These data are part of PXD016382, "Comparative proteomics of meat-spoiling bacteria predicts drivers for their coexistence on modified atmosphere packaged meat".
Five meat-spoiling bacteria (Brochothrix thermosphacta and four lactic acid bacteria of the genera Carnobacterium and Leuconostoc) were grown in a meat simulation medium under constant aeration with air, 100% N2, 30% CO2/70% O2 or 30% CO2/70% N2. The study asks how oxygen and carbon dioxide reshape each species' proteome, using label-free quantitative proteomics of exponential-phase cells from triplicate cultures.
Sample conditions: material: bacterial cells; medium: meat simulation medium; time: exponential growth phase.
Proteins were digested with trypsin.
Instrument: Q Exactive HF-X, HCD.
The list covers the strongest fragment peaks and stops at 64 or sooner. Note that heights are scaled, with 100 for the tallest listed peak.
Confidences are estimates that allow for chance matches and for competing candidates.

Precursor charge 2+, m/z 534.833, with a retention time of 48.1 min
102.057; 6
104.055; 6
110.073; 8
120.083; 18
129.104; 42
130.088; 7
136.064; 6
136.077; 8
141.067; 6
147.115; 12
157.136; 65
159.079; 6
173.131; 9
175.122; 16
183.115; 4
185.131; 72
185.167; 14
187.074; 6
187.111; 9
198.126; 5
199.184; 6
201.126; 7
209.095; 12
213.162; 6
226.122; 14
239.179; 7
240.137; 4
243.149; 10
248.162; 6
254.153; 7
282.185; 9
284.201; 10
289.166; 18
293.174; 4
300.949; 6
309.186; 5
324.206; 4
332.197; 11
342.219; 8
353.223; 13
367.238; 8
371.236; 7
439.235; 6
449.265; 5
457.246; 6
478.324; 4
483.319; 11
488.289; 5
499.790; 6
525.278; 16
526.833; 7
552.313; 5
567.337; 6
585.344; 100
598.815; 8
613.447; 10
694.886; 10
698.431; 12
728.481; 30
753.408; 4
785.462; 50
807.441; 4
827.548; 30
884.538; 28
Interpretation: ALVSLPGVGQK (0.99)
Calculated mass: 1067.6339 Da
Cleavages seen: 7 of 10
Organism: Brochothrix thermosphacta
Fragment matches: y1-H2O at 129.104; y1-NH3 at 130.088; y1 at 147.115; a2 at 157.136; internal SL-CO at 173.131; internal SL-H2O at 183.115; b2 at 185.131; internal LV-CO at 185.167; internal VS at 187.111; internal SL at 201.126; internal LV at 213.162; internal PGV at 254.153; b3 at 284.201; y6^2 at 293.174; y3 at 332.197; b4-H2O at 353.223; internal LPGV at 367.238; b4 at 371.236; internal PGVGQ at 439.235; y5 at 488.289; y6 at 585.344; y7 at 698.431; y8 at 785.462; y9 at 884.538